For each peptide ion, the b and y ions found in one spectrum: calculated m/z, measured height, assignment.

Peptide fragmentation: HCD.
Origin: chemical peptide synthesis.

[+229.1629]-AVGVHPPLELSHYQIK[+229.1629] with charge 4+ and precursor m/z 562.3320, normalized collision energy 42
[
m/z 301.207 (I 21) b1
m/z 347.216 (I 13) b5(2+)
m/z 376.276 (I 98) y1
m/z 395.742 (I 6) b6(2+)
m/z 400.276 (I 17) b2
m/z 457.297 (I 86) b3
m/z 459.274 (I 10) y5(2+)
m/z 489.360 (I 49) y2
m/z 500.811 (I 6) b8(2+)
m/z 502.790 (I 4) y6(2+)
m/z 556.366 (I 100) b4
m/z 559.332 (I 4) y7(2+)
m/z 565.332 (I 17) b9(2+)
m/z 616.351 (I 3) y14(3+)
m/z 617.418 (I 31) y3
m/z 621.874 (I 6) b10(2+)
m/z 623.853 (I 6) y8(2+)
m/z 624.351 (I 5) b15(3+)
m/z 649.374 (I 3) y15(3+)
m/z 680.395 (I 6) y9(2+)
m/z 693.424 (I 38) b5
m/z 728.922 (I 11) y10(2+)
m/z 777.448 (I 5) y11(2+)
m/z 780.482 (I 28) y4
m/z 917.541 (I 6) y5
m/z 1004.573 (I 7) y6
]

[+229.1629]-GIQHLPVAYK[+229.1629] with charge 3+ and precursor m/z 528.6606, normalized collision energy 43
[
m/z 287.192 (I 8) b1
m/z 333.200 (I 15) b4(2+)
m/z 376.276 (I 23) y1
m/z 389.742 (I 2) b5(2+)
m/z 400.276 (I 32) b2
m/z 528.334 (I 100) b3
m/z 539.339 (I 21) y2
m/z 610.376 (I 33) y3
m/z 665.393 (I 19) b4
m/z 709.445 (I 8) y4
m/z 778.477 (I 1) b5
m/z 806.497 (I 14) y5
]

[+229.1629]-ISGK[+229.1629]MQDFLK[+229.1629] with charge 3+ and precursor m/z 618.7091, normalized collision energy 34
[
m/z 343.254 (I 19) b1
m/z 376.276 (I 31) y1
m/z 422.786 (I 6) b4(2+)
m/z 488.307 (I 6) b5(2+)
m/z 489.360 (I 12) y2
m/z 552.336 (I 12) b6(2+)
m/z 609.849 (I 100) b7(2+)
m/z 636.428 (I 38) y3
m/z 683.384 (I 12) b8(2+)
m/z 712.920 (I 6) y8(2+)
m/z 739.926 (I 12) b9(2+)
m/z 751.455 (I 6) y4
m/z 756.436 (I 31) y9(2+)
]

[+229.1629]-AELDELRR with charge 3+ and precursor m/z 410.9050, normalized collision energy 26
[
m/z 175.119 (I 14) y1
m/z 222.656 (I 61) y3(2+)
m/z 287.177 (I 100) y4(2+)
m/z 301.207 (I 4) b1
m/z 331.220 (I 2) y2
m/z 344.690 (I 2) y5(2+)
m/z 401.233 (I 22) y6(2+)
m/z 430.250 (I 26) b2
m/z 444.304 (I 1) y3
m/z 465.754 (I 2) y7(2+)
m/z 528.798 (I 16) b7(2+)
m/z 543.334 (I 8) b3
m/z 573.347 (I 1) y4
m/z 658.361 (I 43) b4
m/z 787.404 (I 15) b5
]

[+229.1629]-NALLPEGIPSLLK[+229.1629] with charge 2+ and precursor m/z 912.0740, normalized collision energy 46
[
m/z 344.213 (I 62) b1
m/z 376.276 (I 24) y1
m/z 415.250 (I 100) b2
m/z 489.360 (I 11) y2
m/z 528.334 (I 58) b3
m/z 602.444 (I 4) y3
m/z 641.418 (I 17) b4
m/z 689.476 (I 3) y4
m/z 786.529 (I 14) y5
m/z 867.514 (I 1) b6
m/z 924.535 (I 2) b7
]

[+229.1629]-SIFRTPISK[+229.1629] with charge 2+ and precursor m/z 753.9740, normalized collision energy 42
[
m/z 317.202 (I 100) b1
m/z 376.276 (I 60) y1
m/z 430.286 (I 70) b2
m/z 463.308 (I 61) y2
m/z 566.340 (I 4) b8(2+)
m/z 577.355 (I 33) b3
m/z 673.445 (I 92) y4
m/z 733.456 (I 38) b4
m/z 774.492 (I 31) y5
m/z 834.503 (I 10) b5
m/z 1044.640 (I 4) b7
m/z 1131.672 (I 9) b8
]

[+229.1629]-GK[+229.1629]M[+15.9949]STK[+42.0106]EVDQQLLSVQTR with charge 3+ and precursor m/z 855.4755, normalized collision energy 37
[
m/z 175.119 (I 81) y1
m/z 276.167 (I 26) y2
m/z 287.192 (I 10) b1
m/z 322.728 (I 11) b2(2+)
m/z 404.225 (I 35) y3
m/z 439.762 (I 5) b4(2+)
m/z 490.286 (I 7) b5(2+)
m/z 503.294 (I 27) y4
m/z 575.339 (I 25) b6(2+)
m/z 590.326 (I 100) y5
m/z 639.860 (I 47) b7(2+)
m/z 689.394 (I 15) b8(2+)
m/z 703.410 (I 90) y6
m/z 746.908 (I 30) b9(2+)
m/z 810.937 (I 14) b10(2+)
m/z 816.494 (I 71) y7
m/z 843.955 (I 55) y14(2+)
m/z 874.966 (I 10) b11(2+)
m/z 944.552 (I 36) y8
m/z 1072.611 (I 63) y9
m/z 1187.638 (I 41) y10
m/z 1286.706 (I 17) y11
m/z 1415.749 (I 7) y12
]

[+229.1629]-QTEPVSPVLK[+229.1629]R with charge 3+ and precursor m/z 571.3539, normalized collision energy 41
[
m/z 175.119 (I 39) y1
m/z 266.692 (I 1) y2(2+)
m/z 323.234 (I 2) y3(2+)
m/z 358.229 (I 34) b1
m/z 421.295 (I 12) y5(2+)
m/z 459.276 (I 26) b2
m/z 464.811 (I 10) y6(2+)
m/z 514.345 (I 2) y7(2+)
m/z 532.377 (I 3) y2
m/z 562.871 (I 39) y8(2+)
m/z 588.319 (I 100) b3
m/z 627.393 (I 4) y9(2+)
m/z 645.461 (I 4) y3
m/z 677.916 (I 9) y10(2+)
m/z 685.372 (I 7) b4
m/z 744.529 (I 3) y4
m/z 769.471 (I 9) b10(2+)
m/z 784.440 (I 13) b5
m/z 841.582 (I 18) y5
m/z 871.472 (I 10) b6
m/z 928.614 (I 15) y6
m/z 1027.682 (I 4) y7
m/z 1067.593 (I 3) b8
m/z 1124.735 (I 22) y8
m/z 1180.677 (I 2) b9
m/z 1253.778 (I 3) y9
m/z 1354.826 (I 4) y10
]

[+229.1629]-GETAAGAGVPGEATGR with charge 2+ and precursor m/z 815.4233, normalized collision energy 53
[
m/z 175.119 (I 68) y1
m/z 232.140 (I 24) y2
m/z 287.192 (I 71) b1
m/z 333.188 (I 12) y3
m/z 404.225 (I 32) y4
m/z 416.234 (I 100) b2
m/z 517.282 (I 68) b3
m/z 533.268 (I 4) y5
m/z 588.319 (I 63) b4
m/z 590.289 (I 4) y6
m/z 659.356 (I 33) b5
m/z 687.342 (I 15) y7
m/z 716.378 (I 56) b6
m/z 786.410 (I 3) y8
m/z 787.415 (I 22) b7
m/z 843.432 (I 3) y9
m/z 844.436 (I 25) b8
m/z 943.505 (I 1) b9
m/z 971.490 (I 2) y11
m/z 1042.528 (I 1) y12
]